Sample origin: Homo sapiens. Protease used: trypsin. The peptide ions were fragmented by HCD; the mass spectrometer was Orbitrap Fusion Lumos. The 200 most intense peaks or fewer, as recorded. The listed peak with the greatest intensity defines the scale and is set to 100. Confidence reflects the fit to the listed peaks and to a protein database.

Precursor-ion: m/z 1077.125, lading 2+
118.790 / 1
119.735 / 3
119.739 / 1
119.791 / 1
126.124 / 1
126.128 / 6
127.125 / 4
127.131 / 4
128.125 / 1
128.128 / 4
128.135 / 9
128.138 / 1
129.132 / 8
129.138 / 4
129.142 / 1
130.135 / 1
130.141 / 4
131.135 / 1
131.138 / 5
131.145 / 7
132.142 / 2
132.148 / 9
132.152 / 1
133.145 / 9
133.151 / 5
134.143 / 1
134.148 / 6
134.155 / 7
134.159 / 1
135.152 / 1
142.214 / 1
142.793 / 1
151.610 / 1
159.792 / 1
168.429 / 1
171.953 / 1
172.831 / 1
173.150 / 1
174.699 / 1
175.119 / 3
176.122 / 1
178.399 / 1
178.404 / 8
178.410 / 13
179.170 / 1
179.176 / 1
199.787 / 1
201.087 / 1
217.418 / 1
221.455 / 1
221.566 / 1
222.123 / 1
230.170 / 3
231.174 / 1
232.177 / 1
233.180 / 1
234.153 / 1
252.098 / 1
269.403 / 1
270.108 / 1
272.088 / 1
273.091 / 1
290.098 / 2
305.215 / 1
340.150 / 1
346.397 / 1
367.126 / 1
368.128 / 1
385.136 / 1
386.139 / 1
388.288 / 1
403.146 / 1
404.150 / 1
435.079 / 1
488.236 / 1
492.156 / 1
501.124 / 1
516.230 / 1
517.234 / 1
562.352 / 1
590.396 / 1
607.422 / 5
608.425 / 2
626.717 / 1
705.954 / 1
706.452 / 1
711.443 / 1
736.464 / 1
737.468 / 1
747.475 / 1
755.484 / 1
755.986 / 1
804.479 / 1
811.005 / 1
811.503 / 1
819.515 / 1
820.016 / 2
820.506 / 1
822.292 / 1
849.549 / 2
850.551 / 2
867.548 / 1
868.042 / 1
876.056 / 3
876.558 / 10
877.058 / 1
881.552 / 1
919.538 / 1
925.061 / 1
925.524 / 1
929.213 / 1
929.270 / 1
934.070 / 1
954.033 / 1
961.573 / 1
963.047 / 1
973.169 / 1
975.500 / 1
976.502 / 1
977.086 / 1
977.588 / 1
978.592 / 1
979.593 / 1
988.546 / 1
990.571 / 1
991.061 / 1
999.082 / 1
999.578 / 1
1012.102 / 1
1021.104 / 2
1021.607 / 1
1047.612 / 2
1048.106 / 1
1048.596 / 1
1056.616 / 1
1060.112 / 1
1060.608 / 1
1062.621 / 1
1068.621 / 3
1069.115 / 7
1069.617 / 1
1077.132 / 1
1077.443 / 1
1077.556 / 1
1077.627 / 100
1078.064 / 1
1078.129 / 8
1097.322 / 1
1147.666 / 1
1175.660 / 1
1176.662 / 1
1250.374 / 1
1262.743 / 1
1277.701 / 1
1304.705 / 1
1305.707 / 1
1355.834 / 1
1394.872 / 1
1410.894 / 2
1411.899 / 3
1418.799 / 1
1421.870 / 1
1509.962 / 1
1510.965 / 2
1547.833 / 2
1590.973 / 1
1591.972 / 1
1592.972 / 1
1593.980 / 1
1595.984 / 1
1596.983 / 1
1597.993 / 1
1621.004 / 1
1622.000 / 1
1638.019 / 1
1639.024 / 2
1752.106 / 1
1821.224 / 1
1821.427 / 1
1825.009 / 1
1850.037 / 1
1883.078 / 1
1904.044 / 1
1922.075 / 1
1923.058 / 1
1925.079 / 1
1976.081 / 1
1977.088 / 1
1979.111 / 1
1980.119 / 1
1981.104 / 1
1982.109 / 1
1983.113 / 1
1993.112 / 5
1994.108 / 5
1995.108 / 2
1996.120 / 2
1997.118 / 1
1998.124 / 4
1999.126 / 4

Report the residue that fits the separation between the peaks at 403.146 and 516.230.
Measured gap 113.084 versus residue mass 113.084: a match to leucine or isoleucine (L/I).

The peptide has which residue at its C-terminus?
R, that is, arginine.

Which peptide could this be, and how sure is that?
[Acetyl]-ASSDIQVK[TMTpro]ELEK[TMTpro]R
Est. probability: 99%
Alternative assignments: none close

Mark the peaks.
133.145 [reporter ion]; 128.135 [reporter ion]; 132.148 [reporter ion]; 129.132 [reporter ion]; 131.145 [reporter ion]; 1069.115 [prec-NH3++ iso1]; 134.155 [reporter ion]; 126.128 [reporter ion]; 134.148 [reporter ion]; 131.138 [reporter ion]; 607.422 [y2+]; 133.151 [reporter ion]; 128.128 [reporter ion]; 130.141 [reporter ion]; 129.138 [reporter ion]; 127.125 [reporter ion]; 127.131 [reporter ion]; 1068.621 [prec-NH3++]; 1411.899 [y6+ iso1]; 175.119 [y1+]; 876.056 [y9++]; 849.549 [y4+]; 132.142 [reporter ion]; 1410.894 [y6+]; 850.551 [y4+ iso1]; 608.425 [y2+ iso1]; 290.098 [internal SSD]; 1510.965 [y7+ iso1]; 1305.707 [b9+ iso1]; 403.146 [b4+]; 979.593 [y5+ iso1]; 135.152 [reporter ion]; 272.088 [internal SSD-H2O]; 1509.962 [y7+]; 755.986 [y7++ iso1]; 385.136 [b4-H2O+]; 736.464 [y3+]; 130.135 [reporter ion]; 978.592 [y5+]; 1176.662 [b8+ iso1]; 516.230 [b5+]; 755.484 [y7++]; 305.215 [tag ion]; 1175.660 [b8+]; 1304.705 [b9+]; 819.515 [y8++]; 1638.019 [y8+]; 868.042 [y9-NH3++ iso1]; 705.954 [y6++]; 270.108 [b3-H2O+]; 590.396 [y2-NH3+]; 1077.132 [prec++]; 737.468 [y3+ iso1]; 1622.000 [y8-NH3+ iso1]; 404.150 [b4+ iso1]; 811.503 [y8-NH3++ iso1]; 386.139 [b4-H2O+ iso1]; 925.061 [y10-NH3++]; 1069.617 [prec-NH3++ iso2]; 132.152 [reporter ion]; 488.236 [a5+]; 134.159 [reporter ion]; 867.548 [y9-NH3++]; 201.087 [b2+]; 1621.004 [y8-NH3+]; 517.234 [b5+ iso1]; 128.138 [reporter ion]; 273.091 [internal SSD-H2O iso1]; 977.086 [y11++]; 1147.666 [a8+]; 804.479 [internal K[TMTpro]ELE]; 131.135 [reporter ion]; 811.005 [y8-NH3++]; 961.573 [y5-NH3+]; 134.143 [reporter ion]; 126.124 [reporter ion]; 176.122 [y1+ iso1]; 128.125 [reporter ion]; 129.142 [reporter ion]